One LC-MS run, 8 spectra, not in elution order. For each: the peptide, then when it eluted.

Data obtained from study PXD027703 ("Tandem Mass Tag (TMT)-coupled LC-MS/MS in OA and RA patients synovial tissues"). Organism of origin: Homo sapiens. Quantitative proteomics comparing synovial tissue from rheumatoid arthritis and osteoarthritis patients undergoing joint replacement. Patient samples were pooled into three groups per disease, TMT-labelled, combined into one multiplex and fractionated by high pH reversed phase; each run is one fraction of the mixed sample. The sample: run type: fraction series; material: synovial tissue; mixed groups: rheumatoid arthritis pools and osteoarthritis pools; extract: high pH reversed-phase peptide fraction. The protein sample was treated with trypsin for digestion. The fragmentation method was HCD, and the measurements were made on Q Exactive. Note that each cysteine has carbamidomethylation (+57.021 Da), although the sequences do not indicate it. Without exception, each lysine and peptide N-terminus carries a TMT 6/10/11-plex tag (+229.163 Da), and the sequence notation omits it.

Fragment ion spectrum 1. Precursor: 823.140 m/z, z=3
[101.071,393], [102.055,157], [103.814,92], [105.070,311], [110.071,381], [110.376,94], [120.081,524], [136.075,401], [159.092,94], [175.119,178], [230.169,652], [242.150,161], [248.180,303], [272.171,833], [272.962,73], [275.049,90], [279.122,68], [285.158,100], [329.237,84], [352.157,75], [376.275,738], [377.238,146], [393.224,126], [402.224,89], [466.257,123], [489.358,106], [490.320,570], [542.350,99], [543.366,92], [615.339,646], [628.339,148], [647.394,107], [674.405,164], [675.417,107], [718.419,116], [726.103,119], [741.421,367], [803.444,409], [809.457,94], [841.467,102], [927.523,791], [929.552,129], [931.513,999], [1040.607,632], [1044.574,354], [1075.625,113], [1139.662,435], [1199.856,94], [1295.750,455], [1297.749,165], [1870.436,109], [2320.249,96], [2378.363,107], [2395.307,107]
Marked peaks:
101.07	imm(Q)
102.06	imm(E)
120.08	imm(F)
175.12	y_1
230.17	intact tag
242.15	int(QI)
272.17	y_2
377.24	b_1
490.32	b_2
628.34	y_5
674.41	b_4
741.42	y_6
803.44	b_5
927.52	y_8
931.51	b_6
1040.61	y_9
1044.57	b_7
1139.66	y_10
1295.75	y_12
ID: FLPSEQIQGVVISVINLEPR, good
Recorded at 58.6 min

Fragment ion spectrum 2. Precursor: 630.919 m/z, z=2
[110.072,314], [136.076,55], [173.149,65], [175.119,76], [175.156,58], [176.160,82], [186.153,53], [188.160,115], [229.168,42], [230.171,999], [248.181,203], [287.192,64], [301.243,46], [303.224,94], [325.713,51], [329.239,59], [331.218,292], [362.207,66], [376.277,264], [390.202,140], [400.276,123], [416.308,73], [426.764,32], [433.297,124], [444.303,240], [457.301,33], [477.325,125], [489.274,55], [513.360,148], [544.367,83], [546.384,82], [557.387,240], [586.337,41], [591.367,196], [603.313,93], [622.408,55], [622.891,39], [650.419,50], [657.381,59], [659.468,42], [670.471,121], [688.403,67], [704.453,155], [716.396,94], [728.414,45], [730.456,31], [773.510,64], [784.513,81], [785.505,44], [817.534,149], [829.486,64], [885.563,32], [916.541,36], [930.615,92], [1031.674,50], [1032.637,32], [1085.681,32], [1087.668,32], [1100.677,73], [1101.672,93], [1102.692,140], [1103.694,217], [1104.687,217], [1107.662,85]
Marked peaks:
230.17	intact tag
303.22	a_1
331.22	b_1
376.28	y_1
416.31	a_2
444.30	b_2
457.30	y_6-NH3²⁺
477.33	y_2
557.39	b_3
591.37	y_3
622.41	p-NH3²⁺
670.47	b_4
704.45	y_4
784.51	b_5
817.53	y_5
885.56	b_6
930.62	y_6
ID: TILLNTK, firm
Recorded at 27.4 min

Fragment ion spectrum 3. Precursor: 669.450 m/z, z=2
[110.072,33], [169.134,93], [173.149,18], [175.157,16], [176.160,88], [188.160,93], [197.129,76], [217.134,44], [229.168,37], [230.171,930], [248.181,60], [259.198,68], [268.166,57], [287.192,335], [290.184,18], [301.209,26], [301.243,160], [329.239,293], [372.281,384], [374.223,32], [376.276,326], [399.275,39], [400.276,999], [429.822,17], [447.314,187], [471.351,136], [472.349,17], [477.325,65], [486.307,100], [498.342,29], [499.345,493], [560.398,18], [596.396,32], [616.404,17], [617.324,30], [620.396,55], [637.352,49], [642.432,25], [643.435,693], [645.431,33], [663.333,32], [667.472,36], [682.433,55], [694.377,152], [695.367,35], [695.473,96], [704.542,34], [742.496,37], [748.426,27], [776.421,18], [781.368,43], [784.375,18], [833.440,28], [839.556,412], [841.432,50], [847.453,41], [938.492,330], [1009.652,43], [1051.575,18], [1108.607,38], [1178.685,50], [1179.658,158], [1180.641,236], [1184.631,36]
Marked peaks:
169.13	int(VP-CO)
197.13	int(VP)
230.17	intact tag
268.17	int(AVP)
301.24	a_1
329.24	b_1
372.28	a_2
376.28	y_1
400.28	b_2
447.31	y_2
471.35	a_3
499.35	b_3
596.40	b_4
643.44	y_4
667.47	a_5
695.47	b_5
839.56	y_6
ID: VAVPVPVAK, firm
Recorded at 28.7 min

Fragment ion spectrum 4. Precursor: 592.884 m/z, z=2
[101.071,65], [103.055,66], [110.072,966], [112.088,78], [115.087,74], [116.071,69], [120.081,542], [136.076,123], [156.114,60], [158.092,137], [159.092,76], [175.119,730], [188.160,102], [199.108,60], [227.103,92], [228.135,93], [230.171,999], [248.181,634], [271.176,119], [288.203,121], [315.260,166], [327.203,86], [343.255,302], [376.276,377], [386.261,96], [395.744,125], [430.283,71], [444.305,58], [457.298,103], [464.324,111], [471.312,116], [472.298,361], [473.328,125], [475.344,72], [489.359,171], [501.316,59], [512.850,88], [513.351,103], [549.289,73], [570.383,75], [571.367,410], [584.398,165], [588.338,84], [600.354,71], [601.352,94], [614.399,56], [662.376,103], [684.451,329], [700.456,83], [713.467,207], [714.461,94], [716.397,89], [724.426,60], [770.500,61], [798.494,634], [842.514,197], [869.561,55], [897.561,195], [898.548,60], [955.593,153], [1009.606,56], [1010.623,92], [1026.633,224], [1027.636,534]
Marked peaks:
112.09	imm(R-NH3)
158.09	y_1-NH3
175.12	y_1
230.17	intact tag
271.18	y_2-NH3
288.20	y_2
315.26	a_1
327.20	int(VLN)
343.26	b_1
444.31	a_2
472.30	b_2
501.32	y_4
571.37	b_3
614.40	y_5
684.45	b_4
713.47	y_6
770.50	a_5
798.49	b_5
842.51	y_7
897.56	b_6
ID: LEVLNVLR, firm
Recorded at 44.5 min

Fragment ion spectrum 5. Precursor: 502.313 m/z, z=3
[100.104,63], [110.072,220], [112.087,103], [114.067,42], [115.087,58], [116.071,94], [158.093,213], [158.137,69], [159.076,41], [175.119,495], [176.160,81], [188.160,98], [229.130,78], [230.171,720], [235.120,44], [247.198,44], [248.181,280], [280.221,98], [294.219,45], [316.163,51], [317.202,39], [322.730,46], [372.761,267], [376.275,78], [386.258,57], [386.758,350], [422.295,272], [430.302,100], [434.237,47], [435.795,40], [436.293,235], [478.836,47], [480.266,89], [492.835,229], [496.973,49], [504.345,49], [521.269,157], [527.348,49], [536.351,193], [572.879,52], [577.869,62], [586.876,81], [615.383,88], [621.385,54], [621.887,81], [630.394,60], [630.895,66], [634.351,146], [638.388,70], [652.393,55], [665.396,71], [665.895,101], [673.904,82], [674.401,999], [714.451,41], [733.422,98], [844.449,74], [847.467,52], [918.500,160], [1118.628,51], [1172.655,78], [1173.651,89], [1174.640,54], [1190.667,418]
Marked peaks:
112.09	imm(R-NH3)
158.09	y_1-NH3
175.12	y_1
229.13	y_2-NH3
230.17	intact tag
294.22	b_1²⁺
316.16	y_3-NH3
322.73	b_2²⁺
386.76	b_3²⁺
434.24	y_4
436.29	b_4²⁺
492.84	b_5²⁺
521.27	y_5
527.35	b_6-H2O²⁺
536.35	b_6²⁺
577.87	b_7-H2O²⁺
586.88	b_7²⁺
621.39	b_8-H2O²⁺
621.89	b_8-H2O²⁺+i
630.39	b_8²⁺
630.90	b_8²⁺+i
634.35	y_6
733.42	y_7
844.45	y_8-NH3
918.50	y_9
ID: KGQVLSTSAR, firm
Recorded at 16.2 min

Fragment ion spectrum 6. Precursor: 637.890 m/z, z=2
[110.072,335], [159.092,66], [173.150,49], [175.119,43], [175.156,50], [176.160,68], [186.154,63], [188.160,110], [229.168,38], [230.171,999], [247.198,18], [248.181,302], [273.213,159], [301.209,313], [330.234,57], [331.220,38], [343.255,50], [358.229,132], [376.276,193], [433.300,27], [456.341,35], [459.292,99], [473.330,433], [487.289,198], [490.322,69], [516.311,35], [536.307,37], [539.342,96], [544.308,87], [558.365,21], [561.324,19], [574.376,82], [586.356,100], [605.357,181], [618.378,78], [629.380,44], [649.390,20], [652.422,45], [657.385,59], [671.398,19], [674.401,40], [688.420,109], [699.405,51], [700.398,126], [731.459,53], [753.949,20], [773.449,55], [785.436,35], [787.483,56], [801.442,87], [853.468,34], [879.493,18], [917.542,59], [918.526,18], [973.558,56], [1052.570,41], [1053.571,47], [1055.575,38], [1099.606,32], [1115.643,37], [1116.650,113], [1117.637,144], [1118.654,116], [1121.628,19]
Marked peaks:
159.09	imm(W)
230.17	intact tag
330.23	a_1
358.23	b_1
376.28	y_1
433.30	y_2
490.32	y_3
516.31	a_2
544.31	b_2
618.38	y_4
629.38	p-NH3²⁺
657.39	b_3
731.46	y_5
917.54	y_6
ID: QWIQGGK, good
Recorded at 23.3 min

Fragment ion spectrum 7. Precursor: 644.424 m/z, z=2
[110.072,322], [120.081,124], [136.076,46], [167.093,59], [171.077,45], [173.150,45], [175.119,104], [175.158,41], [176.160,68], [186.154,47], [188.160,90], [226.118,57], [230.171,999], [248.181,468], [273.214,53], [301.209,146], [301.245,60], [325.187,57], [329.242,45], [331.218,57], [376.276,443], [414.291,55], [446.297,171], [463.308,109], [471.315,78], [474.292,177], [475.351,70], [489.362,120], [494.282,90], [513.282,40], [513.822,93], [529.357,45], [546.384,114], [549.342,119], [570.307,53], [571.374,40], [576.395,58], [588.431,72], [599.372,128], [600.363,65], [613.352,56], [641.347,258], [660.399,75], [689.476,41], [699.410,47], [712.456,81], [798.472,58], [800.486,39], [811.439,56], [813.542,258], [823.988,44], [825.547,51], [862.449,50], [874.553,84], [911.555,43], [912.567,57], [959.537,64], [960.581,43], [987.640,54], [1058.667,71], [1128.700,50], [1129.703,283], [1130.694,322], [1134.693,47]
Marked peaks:
230.17	intact tag
273.21	a_1
301.21	b_1
376.28	y_1
414.29	b_2
463.31	y_2
471.32	b_3
571.37	a_4
576.40	y_3
599.37	b_4
689.48	y_4
712.46	b_5
825.55	b_6
874.55	y_6
912.57	b_7
987.64	y_7
ID: ALGQLISK, firm
Recorded at 33.3 min

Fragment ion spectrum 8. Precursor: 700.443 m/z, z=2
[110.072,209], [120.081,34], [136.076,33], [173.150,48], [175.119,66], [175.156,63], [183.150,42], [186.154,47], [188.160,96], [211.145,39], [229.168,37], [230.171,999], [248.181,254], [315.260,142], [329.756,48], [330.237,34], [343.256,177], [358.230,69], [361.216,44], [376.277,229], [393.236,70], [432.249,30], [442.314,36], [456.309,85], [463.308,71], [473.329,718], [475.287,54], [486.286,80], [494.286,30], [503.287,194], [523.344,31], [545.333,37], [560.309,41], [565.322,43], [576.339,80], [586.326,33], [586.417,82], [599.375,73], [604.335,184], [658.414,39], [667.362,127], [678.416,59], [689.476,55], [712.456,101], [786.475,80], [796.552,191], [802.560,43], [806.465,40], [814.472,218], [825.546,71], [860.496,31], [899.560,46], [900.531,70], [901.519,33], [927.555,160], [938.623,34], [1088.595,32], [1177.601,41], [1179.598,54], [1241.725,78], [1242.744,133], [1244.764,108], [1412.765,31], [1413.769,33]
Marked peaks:
230.17	intact tag
315.26	a_1
343.26	b_1
376.28	y_1
473.33	y_2
475.29	a_2
503.29	b_2
576.34	a_3
586.33	b_3-H2O
586.42	y_3
604.34	b_3
786.48	a_5
796.55	y_5
814.47	b_5
899.56	a_6
927.56	b_6
ID: LCTPLLPK, firm
Recorded at 34.9 min